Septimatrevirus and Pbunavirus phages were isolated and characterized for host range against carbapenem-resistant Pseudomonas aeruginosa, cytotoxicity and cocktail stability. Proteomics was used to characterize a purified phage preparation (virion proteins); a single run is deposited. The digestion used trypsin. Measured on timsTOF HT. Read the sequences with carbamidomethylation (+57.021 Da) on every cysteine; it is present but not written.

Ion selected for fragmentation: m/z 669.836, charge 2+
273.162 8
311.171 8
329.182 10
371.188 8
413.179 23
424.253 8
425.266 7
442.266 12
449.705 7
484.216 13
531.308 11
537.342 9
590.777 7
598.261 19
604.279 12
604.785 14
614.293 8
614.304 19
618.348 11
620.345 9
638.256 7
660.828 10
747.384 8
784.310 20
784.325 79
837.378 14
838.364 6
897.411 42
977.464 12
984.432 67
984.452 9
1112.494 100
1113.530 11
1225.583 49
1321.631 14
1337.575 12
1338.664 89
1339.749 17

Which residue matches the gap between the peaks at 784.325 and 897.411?
The difference is 113.086, which corresponds to leucine or isoleucine (L/I), residue mass 113.084.

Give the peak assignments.
413.179 y3 +HEQ; 484.216 y4 +A; 598.261 y5 +N; 784.325 y7 +DA; 897.411 y8 +I; 984.432 y9 +S; 1112.494 y11 +GA; 1225.583 y12 +L; 442.266 b5; 604.785 y12-NH3 2+; 424.253 b5-H2O; 537.342 b6-H2O; 660.828 precursor-H2O 2+; 1338.664 precursor; 329.182 int LGAS

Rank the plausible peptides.
ILGASIDANAHEQ
Estimated probability: 0.99

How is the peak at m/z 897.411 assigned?
m/z 897.411, ion y8, the last 8 residues (IDANAHEQ), charge 1+.